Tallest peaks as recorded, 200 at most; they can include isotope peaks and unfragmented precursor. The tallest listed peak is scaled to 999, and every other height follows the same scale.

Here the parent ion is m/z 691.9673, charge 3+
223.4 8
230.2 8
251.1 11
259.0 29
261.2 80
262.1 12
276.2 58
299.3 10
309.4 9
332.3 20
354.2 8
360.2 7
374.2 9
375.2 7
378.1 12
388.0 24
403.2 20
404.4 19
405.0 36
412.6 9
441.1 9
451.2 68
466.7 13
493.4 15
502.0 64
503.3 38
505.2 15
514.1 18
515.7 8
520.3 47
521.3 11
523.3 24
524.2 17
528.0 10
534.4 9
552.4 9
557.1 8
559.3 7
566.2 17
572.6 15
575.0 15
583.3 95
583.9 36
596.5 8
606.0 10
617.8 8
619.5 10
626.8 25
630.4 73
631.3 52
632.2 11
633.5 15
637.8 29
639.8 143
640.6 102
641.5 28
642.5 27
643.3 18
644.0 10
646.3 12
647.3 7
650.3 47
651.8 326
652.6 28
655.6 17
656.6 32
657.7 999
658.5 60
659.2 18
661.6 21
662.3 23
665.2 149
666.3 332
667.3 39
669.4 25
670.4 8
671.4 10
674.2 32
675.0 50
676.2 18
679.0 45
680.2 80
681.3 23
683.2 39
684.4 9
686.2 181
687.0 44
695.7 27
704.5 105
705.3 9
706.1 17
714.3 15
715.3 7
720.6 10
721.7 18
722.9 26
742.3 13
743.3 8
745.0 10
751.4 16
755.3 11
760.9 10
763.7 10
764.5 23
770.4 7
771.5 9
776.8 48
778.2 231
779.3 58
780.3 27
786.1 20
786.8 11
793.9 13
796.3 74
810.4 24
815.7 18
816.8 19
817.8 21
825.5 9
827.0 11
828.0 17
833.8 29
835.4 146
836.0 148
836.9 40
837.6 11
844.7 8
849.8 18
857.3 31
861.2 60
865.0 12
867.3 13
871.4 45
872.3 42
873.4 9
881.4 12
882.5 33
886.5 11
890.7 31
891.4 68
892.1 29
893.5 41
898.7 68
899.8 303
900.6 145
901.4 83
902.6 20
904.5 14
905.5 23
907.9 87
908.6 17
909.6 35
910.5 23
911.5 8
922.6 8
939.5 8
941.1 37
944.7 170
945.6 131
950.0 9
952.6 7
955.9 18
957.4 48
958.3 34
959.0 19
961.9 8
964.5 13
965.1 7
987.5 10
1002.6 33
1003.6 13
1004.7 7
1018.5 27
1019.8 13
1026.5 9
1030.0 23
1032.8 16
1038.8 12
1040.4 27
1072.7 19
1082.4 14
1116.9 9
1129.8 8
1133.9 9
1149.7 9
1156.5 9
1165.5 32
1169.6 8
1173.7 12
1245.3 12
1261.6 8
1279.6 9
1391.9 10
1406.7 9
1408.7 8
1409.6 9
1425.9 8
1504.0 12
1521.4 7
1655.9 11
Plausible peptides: {"C[+57.0215]DEDFELYTHLQFDNK": "99%"}
Chemical formula: C91H128N22O32S | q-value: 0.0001 | Neutral mass: 2072.880 Da | Order taken from the database: T9-H10, F13-D14, N15-K16
Matched peaks:
261.2 y2 +NK
523.3 y4 +FD
651.8 y5 +Q
764.5 y6 +L
1002.6 y8 +TH
1165.5 y9 +Y
583.3 y9++
639.8 y10++ +L
704.5 y11++ +E
835.4 y13++ +DF
899.8 y14++ +E
957.4 y15++ +D
276.2 b2 +C[+57.0215]D
405.0 b3 +E
520.3 b4 +D
796.3 b6 +FE
909.6 b7 +L
907.9 b14++
778.2 y12++ or b6-H2O
686.2 precursor-H2O+++
521.3 b4 isotope
910.5 b7 isotope
1003.6 y8 isotope

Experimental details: Taxon: Eubacterium limosum. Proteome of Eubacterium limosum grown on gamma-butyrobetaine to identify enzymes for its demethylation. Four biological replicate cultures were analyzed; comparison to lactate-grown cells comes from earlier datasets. Experimental condition: strain: ATCC 8486; genome: CP019962.1; material: cells; treatment: gamma-butyrobetaine as growth substrate; dose: 50 mM; medium: defined anaerobic low salt medium. The enzyme used for digestion was trypsin. The peptides were measured on Orbitrap Fusion. MS2 resolution: low (0.5 m/z tolerance).